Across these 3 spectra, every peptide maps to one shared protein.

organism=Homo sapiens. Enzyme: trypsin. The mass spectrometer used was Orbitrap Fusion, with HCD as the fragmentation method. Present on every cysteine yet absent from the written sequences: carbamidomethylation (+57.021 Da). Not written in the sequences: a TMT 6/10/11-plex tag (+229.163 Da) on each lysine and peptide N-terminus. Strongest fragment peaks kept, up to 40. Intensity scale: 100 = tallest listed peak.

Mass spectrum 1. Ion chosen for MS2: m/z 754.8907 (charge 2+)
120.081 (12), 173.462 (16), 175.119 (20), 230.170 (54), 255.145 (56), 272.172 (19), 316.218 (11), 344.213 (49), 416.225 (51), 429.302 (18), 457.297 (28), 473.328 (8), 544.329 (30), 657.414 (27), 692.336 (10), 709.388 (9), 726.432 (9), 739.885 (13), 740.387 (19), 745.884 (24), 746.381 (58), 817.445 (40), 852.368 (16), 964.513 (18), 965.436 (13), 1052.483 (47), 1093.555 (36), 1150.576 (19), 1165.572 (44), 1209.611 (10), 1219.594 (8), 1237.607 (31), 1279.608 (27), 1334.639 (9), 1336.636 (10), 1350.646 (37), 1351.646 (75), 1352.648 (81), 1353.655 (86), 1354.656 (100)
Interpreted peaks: 175.119 -> y1 +R, 272.172 -> y2 +P, 416.225 -> y4 +GS, 692.336 -> y6 +FE, 852.368 -> y7 +C, 1052.483 -> y9 +SL, 1165.572 -> y10 +L, 344.213 -> b1 +N, 457.297 -> b2 +L, 544.329 -> b3 +S, 657.414 -> b4 +L, 817.445 -> b5 +C, 964.513 -> b6 +F, 1093.555 -> b7 +E, 1150.576 -> b8 +G, 1237.607 -> b9 +S, 255.145 -> y2-NH3, 1219.594 -> b9-H2O, 316.218 -> a1, 429.302 -> a2, 1209.611 -> a9, 745.884 -> p-H2O²⁺, 746.381 -> p-NH3²⁺, 120.081 -> immonium F, 230.170 -> tag ion
Possible peptides:
- NLSLCFEGSPR - 99%

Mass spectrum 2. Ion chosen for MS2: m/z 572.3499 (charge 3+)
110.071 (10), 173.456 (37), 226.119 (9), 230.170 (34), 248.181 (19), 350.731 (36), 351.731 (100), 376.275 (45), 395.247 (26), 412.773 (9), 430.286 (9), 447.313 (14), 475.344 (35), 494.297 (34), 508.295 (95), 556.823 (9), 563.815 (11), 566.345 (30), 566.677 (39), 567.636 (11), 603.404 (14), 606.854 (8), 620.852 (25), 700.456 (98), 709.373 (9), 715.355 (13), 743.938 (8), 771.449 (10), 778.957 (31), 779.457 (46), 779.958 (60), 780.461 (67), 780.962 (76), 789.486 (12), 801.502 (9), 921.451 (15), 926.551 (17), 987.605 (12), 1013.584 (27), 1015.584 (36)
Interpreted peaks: 376.275 -> y1 +K, 475.344 -> y2 +V, 603.404 -> y3 +Q, 700.456 -> y4 +P, 350.731 -> y4²⁺, 926.551 -> y6 +PE, 1013.584 -> y7 +S, 351.731 -> b2²⁺ +KD, 789.486 -> b3 +S, 395.247 -> b3²⁺, 1015.584 -> b5 +PE, 508.295 -> b5²⁺, 556.823 -> b6²⁺ +P, 620.852 -> b7²⁺ +Q, 566.345 -> p-H2O³⁺, 566.677 -> p-NH3³⁺, 226.119 -> internal PQ, 230.170 -> tag ion
Possible peptides:
- KDSPEPQVK - 99%

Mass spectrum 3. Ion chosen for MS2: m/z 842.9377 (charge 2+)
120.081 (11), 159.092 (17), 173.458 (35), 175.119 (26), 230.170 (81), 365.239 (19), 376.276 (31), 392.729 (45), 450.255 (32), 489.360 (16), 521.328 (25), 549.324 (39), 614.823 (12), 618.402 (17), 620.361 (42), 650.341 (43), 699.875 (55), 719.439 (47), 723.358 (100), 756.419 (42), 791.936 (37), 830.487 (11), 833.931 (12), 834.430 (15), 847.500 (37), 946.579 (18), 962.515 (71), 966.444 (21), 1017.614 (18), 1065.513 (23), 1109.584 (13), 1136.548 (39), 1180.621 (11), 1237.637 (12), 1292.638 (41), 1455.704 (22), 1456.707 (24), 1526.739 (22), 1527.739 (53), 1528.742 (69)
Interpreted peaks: 175.119 -> y1 +R, 723.358 -> y6, 966.444 -> y8 +QD, 1065.513 -> y9 +V, 1136.548 -> y10 +A, 1292.638 -> y12 +GV, 450.255 -> b2 +YG, 549.324 -> b3 +V, 620.361 -> b4 +A, 962.515 -> b7 +VQD, 1109.584 -> b8 +F, 1180.621 -> b9 +A, 1237.637 -> b10 +G, 365.239 -> a1, 521.328 -> a3, 833.931 -> p-H2O²⁺, 834.430 -> p-NH3²⁺, 120.081 -> immonium F, 159.092 -> immonium W, 230.170 -> tag ion
Possible peptides:
- YGVAVQDFAGSWR - 99%

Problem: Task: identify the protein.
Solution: Calmin (CLMN, Q96JQ2).

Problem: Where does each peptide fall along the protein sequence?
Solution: YGVAVQDFAGSWR (204-216), NLSLCFEGSPR (441-451), KDSPEPQVK (617-625).

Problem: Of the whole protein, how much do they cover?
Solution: 3% of the protein: 33 of 1002 residues.